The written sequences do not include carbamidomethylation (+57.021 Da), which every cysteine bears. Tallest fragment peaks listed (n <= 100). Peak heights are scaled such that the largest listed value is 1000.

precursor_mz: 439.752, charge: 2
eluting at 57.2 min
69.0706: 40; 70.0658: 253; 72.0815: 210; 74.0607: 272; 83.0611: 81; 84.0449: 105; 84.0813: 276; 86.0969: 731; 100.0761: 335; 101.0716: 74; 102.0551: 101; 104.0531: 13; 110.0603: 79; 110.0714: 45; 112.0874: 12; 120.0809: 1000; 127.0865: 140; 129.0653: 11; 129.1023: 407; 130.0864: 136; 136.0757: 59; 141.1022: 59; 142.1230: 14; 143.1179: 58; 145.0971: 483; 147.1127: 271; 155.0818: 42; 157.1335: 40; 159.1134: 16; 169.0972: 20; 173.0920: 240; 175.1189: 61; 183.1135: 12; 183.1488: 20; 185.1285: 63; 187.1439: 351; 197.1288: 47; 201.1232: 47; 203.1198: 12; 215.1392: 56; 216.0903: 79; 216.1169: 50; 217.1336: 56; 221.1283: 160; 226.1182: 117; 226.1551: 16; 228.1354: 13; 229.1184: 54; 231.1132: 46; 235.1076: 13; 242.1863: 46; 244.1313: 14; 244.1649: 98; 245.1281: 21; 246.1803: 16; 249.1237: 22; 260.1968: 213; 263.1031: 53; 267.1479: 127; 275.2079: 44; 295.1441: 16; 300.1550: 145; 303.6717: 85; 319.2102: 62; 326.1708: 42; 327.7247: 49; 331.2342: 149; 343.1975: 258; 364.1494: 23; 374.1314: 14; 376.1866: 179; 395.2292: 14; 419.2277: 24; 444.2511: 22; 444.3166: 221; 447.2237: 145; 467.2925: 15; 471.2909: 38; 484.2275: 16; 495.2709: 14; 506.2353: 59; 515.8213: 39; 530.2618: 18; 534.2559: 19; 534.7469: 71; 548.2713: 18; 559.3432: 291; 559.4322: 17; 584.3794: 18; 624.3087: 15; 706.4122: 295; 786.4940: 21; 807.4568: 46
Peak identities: imm. F at 120.0809 | imm. L/I at 86.0969 | a(2) at 145.0971 | y(1)-18 at 129.1023 | y(6) at 706.4122 | y(5) at 559.3432 | imm. K-17 at 84.0813 | imm. T at 74.0607 | y(1) at 147.1127 | b(2) at 173.0920 | y(4) at 444.3166 | y(2) at 260.1968 | internal FDL at 376.1866 | internal TF-28 at 221.1283 | y(3) at 331.2342 | internal FDLA at 447.2237 | internal DLA at 300.1550 | y(1)-17 at 130.0864 | internal LA at 185.1285 | internal DL at 229.1184 | internal FD at 263.1031 | internal DL-28 at 201.1232 | internal TF-18 at 231.1132 | y(2)-18 at 242.1863 | y(7) at 807.4568 | b(2)-18 at 155.0818 | internal LA-28 at 157.1335 | internal TFD at 364.1494 | internal TF at 249.1237 | b(5)-18 at 530.2618 | b(5) at 548.2713 | y(7)-18^2 at 395.2292 | internal FD-28 at 235.1076
Top hit: ATFDLALK (99%)
Modifications: none; Formula: C41H67N9O12; Calculated monoisotopic mass: 877.4909 Da; Explained intensity: 62%; Backbone bonds with an ion: 7 of 7; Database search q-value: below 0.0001; Protein: Aminopeptidase (IGS65_002615, A0AAX1K4D9); Residues: 139-146; Taxon: Streptococcus mutans; Measured neutral mass: 877.489 Da; Stretches of unproven order: none

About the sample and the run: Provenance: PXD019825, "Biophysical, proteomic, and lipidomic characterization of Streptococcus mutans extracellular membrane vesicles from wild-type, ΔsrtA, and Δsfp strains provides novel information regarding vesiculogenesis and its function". The sample was obtained from Streptococcus mutans serotype C. The protease here was trypsin. Instrument used: Q Exactive HF.